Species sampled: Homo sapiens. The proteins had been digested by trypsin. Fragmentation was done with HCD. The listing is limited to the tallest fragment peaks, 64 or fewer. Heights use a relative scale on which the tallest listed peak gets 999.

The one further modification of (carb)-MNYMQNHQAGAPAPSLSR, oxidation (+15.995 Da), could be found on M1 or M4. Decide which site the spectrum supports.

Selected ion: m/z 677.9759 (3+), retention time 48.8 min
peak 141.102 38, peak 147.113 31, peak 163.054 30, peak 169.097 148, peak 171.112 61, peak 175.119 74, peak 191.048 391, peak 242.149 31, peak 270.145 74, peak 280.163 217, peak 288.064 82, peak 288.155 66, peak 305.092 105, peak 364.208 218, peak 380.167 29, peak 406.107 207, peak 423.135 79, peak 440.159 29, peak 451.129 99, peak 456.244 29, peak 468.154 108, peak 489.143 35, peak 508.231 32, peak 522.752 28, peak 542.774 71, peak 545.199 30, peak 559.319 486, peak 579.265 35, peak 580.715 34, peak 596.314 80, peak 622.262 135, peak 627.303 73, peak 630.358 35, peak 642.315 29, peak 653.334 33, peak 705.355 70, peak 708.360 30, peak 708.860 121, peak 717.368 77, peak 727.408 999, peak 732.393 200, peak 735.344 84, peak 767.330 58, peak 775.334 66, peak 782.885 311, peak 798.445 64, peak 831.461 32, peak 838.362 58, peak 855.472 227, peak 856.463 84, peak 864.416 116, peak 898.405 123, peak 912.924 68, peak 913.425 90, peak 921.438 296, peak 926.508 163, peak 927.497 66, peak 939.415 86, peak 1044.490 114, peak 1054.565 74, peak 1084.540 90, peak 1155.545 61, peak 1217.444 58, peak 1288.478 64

Site: M1. Peptide: (carb)-M(ox)NYMQNHQAGAPAPSLSR. Take b1 at 191.048, y15++ at 782.885 and y17++ at 921.438: this evidence fits M1 and not M4.

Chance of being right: 99%
Fragment assignments: [(175.119, "y1"), (559.319, "y5"), (280.163, "y5++"), (630.358, "y6"), (727.408, "y7"), (364.208, "y7++"), (798.445, "y8"), (855.472, "y9"), (926.508, "y10"), (1054.565, "y11"), (596.314, "y12++"), (653.334, "y13++"), (717.368, "y14++"), (782.885, "y15++"), (864.416, "y16++"), (921.438, "y17++"), (191.048, "b1"), (305.092, "b2"), (468.154, "b3"), (708.360, "y14-H2O++"), (912.924, "y17-NH3++"), (288.064, "b2-NH3"), (451.129, "b3-NH3"), (545.199, "b8-NH3++"), (580.715, "b9-NH3++"), (1217.444, "b10-NH3"), (1288.478, "b11-NH3"), (163.054, "a1"), (440.159, "a3"), (141.102, "int AP-CO"), (169.097, "int AP"), (270.145, "int SLS-H2O"), (288.155, "int SLS"), (380.167, "int QNH"), (913.425, "y17-NH3++ M+1")]